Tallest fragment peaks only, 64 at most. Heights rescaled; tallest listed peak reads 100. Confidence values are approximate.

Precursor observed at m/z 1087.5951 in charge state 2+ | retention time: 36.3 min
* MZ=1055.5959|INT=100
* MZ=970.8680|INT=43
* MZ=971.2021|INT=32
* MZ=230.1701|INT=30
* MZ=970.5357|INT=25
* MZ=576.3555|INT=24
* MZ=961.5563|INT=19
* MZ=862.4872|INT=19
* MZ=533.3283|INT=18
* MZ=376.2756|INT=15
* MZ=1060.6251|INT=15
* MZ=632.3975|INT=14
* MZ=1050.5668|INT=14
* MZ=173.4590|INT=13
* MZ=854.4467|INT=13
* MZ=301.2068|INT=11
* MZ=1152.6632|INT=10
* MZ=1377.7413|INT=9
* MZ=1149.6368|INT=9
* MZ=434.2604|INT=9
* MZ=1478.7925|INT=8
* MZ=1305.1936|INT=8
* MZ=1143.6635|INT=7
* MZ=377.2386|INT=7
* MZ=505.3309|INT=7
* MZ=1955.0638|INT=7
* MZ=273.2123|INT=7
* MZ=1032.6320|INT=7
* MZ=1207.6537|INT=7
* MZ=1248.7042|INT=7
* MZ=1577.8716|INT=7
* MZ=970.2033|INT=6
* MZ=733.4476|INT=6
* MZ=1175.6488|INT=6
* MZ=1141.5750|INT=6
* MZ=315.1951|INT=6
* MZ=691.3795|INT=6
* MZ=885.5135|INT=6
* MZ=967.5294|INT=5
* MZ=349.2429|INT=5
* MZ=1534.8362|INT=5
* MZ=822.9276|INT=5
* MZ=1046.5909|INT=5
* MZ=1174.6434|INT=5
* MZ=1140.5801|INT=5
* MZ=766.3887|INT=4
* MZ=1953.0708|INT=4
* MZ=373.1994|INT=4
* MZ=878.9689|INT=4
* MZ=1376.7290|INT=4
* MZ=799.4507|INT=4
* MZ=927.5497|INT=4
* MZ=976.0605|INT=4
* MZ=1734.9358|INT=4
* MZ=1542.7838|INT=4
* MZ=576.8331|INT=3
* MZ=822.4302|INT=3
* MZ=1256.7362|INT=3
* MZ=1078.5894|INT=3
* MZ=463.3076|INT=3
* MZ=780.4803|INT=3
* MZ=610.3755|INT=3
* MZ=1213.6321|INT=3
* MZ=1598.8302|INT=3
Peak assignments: 376.2756 is y1 +K(tmt) | 576.3555 is y3 +AE | 691.3795 is y4 +D | 854.4467 is y5 +Y | 967.5294 is y6 +I | 1213.6321 is y8 +VM(ox) | 1542.7838 is y11 +TEV | 377.2386 is b1 +(tmt)-F | 434.2604 is b2 +G | 533.3283 is b3 +V | 632.3975 is b4 +V | 733.4476 is b5 +T | 862.4872 is b6 +E | 961.5563 is b7 +V | 1060.6251 is b8 +V | 1207.6537 is b9 +M(ox) | 1598.8302 is b12 +IYD | 1050.5668 is y7-CH4SO | 1149.6368 is y8-CH4SO | 1248.7042 is y9-CH4SO | 1377.7413 is y10-CH4SO | 1478.7925 is y11-CH4SO | 1577.8716 is y12-CH4SO | 1143.6635 is b9-CH4SO | 1534.8362 is b12-CH4SO | 349.2429 is a1 | 505.3309 is a3 | 1032.6320 is a8 | 1055.5959 is precursor-CH4SO²⁺ | 1078.5894 is precursor-H2O²⁺ | 230.1701 is intact tag
Best hit: (tmt)-FGVVTEVVM(ox)IYDAEK(tmt)
P(correct): 0.99
Lower-ranked matches: none
Monoisotopic mass: 2173.1746 Da
Explained intensity: 61%
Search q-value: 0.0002
Protein match: DAZ-associated protein 1 (DAZAP1, Q96EP5)
Protein's organism: Homo sapiens
Observed mass: 2173.176 Da

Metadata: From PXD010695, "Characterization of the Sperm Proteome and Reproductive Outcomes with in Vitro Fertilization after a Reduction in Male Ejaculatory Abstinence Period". Organism of origin: Homo sapiens. The sample: material: sperm from semen; clinical group: normal. Proteins were cut into peptides with trypsin. Setup: Orbitrap Fusion, HCD.